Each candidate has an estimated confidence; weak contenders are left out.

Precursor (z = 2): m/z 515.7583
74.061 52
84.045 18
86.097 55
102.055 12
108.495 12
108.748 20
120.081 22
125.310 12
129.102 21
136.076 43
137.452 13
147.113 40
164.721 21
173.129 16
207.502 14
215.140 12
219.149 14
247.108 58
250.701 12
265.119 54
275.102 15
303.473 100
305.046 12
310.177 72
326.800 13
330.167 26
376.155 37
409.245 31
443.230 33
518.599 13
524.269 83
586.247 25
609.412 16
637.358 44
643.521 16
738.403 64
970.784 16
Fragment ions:
- 524.27: y4
- 310.18: y2
- 738.40: y6
- 86.10: Imm-L/I
- 265.12: a2
- 74.06: Imm-T
- 637.36: y5
- 136.08: Imm-Y
- 147.11: y1
- 376.16: b3-H2O
- 409.25: y3
- 330.17: internal TLD
- 129.10: y1-H2O
- 84.05: Imm-E-H2O
- 275.10: b2-H2O
- 215.14: internal TL
- 102.06: a1
Assignment: EYTLDVYK (near certain, 99%)
PTMs: none
Elemental formula: C48H71N9O16
Theoretical neutral mass: 1029.5019 Da
Mass error: +0.2 ppm
Explained intensity: 60%
Backbone bonds with an ion: 6 of 7
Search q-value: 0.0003
Taxon: Drosophila melanogaster
Observed mass: 1029.502 Da
Order not shown by the fragments: E1-Y2

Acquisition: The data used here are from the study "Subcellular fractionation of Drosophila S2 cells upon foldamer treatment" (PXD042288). Species: Drosophila melanogaster. Sample details: material: cultured cells; medium: Schneider's Drosophila medium; time: 48 h. Proteins were cut into peptides with trypsin. Tandem mass spectra were obtained on Q Exactive HF by means of HCD fragmentation.